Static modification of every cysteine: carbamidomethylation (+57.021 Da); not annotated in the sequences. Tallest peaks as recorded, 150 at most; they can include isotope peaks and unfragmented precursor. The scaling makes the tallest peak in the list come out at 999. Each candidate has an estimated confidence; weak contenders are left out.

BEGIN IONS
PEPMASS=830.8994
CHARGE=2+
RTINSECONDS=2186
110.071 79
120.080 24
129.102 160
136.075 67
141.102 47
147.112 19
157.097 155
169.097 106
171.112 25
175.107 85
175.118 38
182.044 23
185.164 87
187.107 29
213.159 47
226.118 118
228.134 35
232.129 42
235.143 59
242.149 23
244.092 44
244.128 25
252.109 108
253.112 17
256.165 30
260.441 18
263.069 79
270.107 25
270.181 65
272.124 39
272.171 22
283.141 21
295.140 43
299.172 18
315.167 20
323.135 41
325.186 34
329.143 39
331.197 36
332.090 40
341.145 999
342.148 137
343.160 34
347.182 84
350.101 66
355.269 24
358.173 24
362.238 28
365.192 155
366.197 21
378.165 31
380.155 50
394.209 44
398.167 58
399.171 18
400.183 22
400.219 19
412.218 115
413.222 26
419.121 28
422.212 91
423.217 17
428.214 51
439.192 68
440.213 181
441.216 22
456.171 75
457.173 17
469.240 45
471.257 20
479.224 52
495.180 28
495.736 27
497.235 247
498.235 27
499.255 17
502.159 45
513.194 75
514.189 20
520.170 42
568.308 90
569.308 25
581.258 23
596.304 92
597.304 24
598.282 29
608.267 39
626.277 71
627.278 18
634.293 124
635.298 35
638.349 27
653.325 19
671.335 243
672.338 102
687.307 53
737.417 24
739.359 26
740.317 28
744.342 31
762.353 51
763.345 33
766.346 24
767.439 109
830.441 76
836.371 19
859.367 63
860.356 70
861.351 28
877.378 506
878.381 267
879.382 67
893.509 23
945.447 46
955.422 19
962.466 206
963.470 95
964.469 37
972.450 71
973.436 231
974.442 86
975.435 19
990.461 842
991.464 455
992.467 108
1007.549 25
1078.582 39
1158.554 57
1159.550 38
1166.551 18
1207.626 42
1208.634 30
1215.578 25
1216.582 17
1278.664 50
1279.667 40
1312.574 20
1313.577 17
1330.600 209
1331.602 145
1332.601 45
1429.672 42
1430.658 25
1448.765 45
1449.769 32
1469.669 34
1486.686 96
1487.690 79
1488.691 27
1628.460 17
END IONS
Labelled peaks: 341.145 (int PDQ); 990.461 (b9); 877.378 (b8); 991.464 (b9 iso1); 878.381 (b8 iso1); 497.235 (int PAGDVG); 671.335 (y8); 973.436 (b9-NH3); 1330.600 (b13); 962.466 (a9); 440.213 (int PAGDV); 157.097 (y2-H2O); 365.192 (b3); 1331.602 (b13 iso1); 342.148 (int PDQ iso1); 634.293 (b6); 226.118 (int PAG); 992.467 (b9 iso2); 252.109 (b2); 169.097 (int PA); 672.338 (y8 iso1); 1486.686 (b15); 963.470 (a9 iso1); 422.212 (b4); 974.442 (b9-NH3 iso1); 175.107 (y2); 347.182 (b3-H2O); 1487.690 (b15 iso1); 110.071 (immonium H); 456.171 (int PDQD); 972.450 (b9-H2O); 860.356 (b8-NH3); 439.192 (b8^2+); 879.382 (b8 iso2); 859.367 (b8-H2O); 398.167 (int GPDQ); 1158.554 (b11); 428.214 (y5-H2O); 762.353 (b7); 141.102 (int PA-CO); 1332.601 (b13 iso2); 244.092 (int DQ); 232.129 (y3); 1429.672 (b14); 272.124 (int GDV); 329.143 (int GDVG); 1159.550 (b11 iso1); 964.469 (a9 iso2); 331.197 (y4); 635.298 (b6 iso1); 228.134 (int NI); 1469.669 (b15-NH3); 343.160 (int AGDV); 744.342 (b7-H2O); 256.165 (int VGV); 495.736 (b9^2+); 498.235 (int PAGDVG iso1); 1488.691 (b15 iso2); 1215.578 (b12); 171.112 (int IG); 270.107 (int GPD); 441.216 (int PAGDV iso1); 366.197 (b3 iso1); 653.325 (y8-H2O); 399.171 (int GPDQ iso1); 1216.582 (b12 iso1); 423.217 (b4 iso1); 457.173 (int PDQD iso1); 253.112 (b2 iso1)
Rank 1: HNIGPDQDIPAGDVGVG, firm
Modifications: none
Molecular formula: C70H109N21O26
Matched intensity: 71%
Backbone bonds with an ion: 12 of 16
Observed mass: 1659.784 Da
Order not shown by the fragments: H1-N2, P5-D6, P10-A11, V16-G17

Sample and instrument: The biological source of the sample is Prevotella intermedia ATCC 25611 = DSM 20706. Conditions of this sample: strain: ATCC 25611; medium: brain-heart infusion and tryptic soy broth with hemin, vitamin K and cysteine; time: 24 h growth. The proteins were cleaved with trypsin. MS instrument: Orbitrap Fusion Lumos.